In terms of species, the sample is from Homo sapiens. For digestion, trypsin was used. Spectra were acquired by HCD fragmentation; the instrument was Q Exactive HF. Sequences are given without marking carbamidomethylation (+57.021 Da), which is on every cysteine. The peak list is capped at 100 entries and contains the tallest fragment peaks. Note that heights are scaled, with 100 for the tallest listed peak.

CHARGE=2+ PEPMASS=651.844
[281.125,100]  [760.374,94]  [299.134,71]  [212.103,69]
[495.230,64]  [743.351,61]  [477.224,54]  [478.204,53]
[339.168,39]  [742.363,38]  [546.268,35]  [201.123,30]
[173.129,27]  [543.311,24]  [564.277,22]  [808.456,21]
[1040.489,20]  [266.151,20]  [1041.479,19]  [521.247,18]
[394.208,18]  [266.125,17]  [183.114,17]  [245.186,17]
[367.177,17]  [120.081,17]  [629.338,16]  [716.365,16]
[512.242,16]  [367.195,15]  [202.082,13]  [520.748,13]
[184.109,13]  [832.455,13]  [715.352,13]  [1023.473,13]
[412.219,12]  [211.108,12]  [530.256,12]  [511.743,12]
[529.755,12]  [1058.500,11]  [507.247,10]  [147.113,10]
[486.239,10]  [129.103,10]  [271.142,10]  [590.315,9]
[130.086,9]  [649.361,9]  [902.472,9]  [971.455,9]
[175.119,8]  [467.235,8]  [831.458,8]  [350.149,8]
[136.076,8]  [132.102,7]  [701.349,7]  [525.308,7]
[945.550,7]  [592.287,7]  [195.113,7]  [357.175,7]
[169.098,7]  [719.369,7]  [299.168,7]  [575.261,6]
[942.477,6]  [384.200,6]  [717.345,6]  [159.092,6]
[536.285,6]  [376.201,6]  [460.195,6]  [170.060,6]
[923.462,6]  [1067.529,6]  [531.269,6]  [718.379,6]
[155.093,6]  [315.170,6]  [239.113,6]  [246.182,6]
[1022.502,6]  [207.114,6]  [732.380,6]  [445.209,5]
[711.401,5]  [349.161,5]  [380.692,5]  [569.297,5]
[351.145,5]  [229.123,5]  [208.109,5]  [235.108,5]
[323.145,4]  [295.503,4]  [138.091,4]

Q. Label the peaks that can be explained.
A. y1 +I at 132.10 | y2 +L at 245.19 | y5 +PNS at 543.31 | y7 +PA at 711.40 | y8 +P at 808.46 | b3 +QTH at 367.18 | b4 +Q at 495.23 | b5 +P at 592.29 | b7 +PA at 760.37 | b7 2+ at 380.69 | b9 2+ +PN at 486.24 | b10 +S at 1058.50 | b10 2+ at 529.76 | y5-H2O at 525.31 | b2-H2O at 212.10 | b3-H2O at 349.16 | b3-NH3 at 350.15 | b4-H2O at 477.22 | b4-NH3 at 478.20 | b5-NH3 at 575.26 | b7-H2O at 742.36 | b7-NH3 at 743.35 | b10-H2O at 1040.49 | b10-NH3 at 1041.48 | b10-H2O 2+ at 520.75 | b10-NH3 2+ at 521.25 | a4 at 467.24 | a7 at 732.38 | int. PA at 169.10 | int. SL-CO at 173.13 | int. SL-H2O at 183.11 | int. PP at 195.11 | int. SL at 201.12 | int. NS at 202.08 | int. TH at 239.11 | int. HQ at 266.13 | int. PPA at 266.15 | int. PNS-H2O at 281.13 | int. PNS at 299.13 | int. QPPA at 394.21 | int. PNSL at 412.22 | int. PPAPNS at 564.28 | b10 2+ M+1 at 530.26

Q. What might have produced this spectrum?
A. {"QTHQPPAPNSLI": 0.99}

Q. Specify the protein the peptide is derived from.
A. Complement C1q subcomponent subunit C (C1QC, P02747), residues 127 to 138.

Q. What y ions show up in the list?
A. y1, y2, y5, y7 and y8.